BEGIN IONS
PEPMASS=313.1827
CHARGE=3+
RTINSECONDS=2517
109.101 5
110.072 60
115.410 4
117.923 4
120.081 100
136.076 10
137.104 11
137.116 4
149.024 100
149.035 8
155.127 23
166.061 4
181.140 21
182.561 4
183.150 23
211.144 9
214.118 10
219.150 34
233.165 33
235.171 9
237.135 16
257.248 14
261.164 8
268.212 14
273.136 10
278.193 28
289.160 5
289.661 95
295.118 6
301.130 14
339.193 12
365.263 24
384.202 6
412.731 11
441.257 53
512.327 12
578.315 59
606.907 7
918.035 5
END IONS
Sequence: IFVHYPR(+6.02)
Confidence: near certain
Elemental formula: C40[13C]6H66N12O9 | Calculated mass: 936.5277 Da | Precursor mass error: -1.5 ppm | Explained intensity: 61% | Bond coverage: 6 of 6 | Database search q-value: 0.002 | Protein match: Evolutionarily conserved signaling intermediate in Toll pathway, mitochondrial (ECSIT, Q9BQ95) | Protein positions: 150-156 | Protein's organism: Homo sapiens | Precursor neutral mass: 936.526 Da | Order not fixed by the main ion series: none
Identified fragments: 110.07 Imm-H | 120.08 Imm-F | 136.08 Imm-Y | 181.14 y1 | 233.17 a2 | 237.14 internal VH | 261.16 b2 | 273.14 internal HY-28 | 278.19 y2 | 289.66 y4^2 | 301.13 internal HY | 339.19 y5^2 | 384.20 internal FVH | 412.73 y6^2 | 441.26 y3 | 578.32 y4

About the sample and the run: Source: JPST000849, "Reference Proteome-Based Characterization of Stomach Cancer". Origin (species): Homo sapiens. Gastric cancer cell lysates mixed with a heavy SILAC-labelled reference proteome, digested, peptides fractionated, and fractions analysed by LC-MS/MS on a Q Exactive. Recorded for this sample: strain: SNU-1; material: cells; health: stomach cancer; fraction: fraction 7. Enzymatic digestion was performed using trypsin. Mass spectrometer Q Exactive, fragmentation HCD.